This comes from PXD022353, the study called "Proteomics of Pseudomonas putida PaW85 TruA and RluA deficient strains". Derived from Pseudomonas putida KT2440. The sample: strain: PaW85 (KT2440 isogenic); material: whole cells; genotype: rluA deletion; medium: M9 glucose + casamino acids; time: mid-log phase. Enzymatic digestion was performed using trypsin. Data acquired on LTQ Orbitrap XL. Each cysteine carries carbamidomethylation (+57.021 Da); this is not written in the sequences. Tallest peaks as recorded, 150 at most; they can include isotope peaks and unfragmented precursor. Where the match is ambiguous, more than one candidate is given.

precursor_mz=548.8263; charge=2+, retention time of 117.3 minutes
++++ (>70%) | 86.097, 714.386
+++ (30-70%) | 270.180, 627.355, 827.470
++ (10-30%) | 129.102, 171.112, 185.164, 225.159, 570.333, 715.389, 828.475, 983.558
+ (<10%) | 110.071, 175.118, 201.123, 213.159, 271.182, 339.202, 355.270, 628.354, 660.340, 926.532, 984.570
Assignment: IGVLSGPNLAR
Estimated confidence: 99%
Chemical formula: C48H85N15O14
Theoretical neutral mass: 1095.6400 Da
Precursor error: -1.8 ppm
Explained intensity: 91%
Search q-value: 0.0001
From protein: Glycerol-3-phosphate dehydrogenase [NAD(P)+] (gpsA, Q88FC9)
Residues: 131-141
Organism: Pseudomonas putida
Precursor neutral mass: 1095.638 Da
Order not fixed by the main ion series: P7-A10
Peak identities: 86.097 immonium L/I | 171.112 b2 | 175.118 y1 | 185.164 internal VL-28 | 201.123 internal LS | 213.159 internal VL | 270.180 b3 | 271.182 b3 isotope | 570.333 y5 | 627.355 y6 | 628.354 y6 isotope | 714.386 y7 | 715.389 y7 isotope | 827.470 y8 | 828.475 y8 isotope | 926.532 y9 | 983.558 y10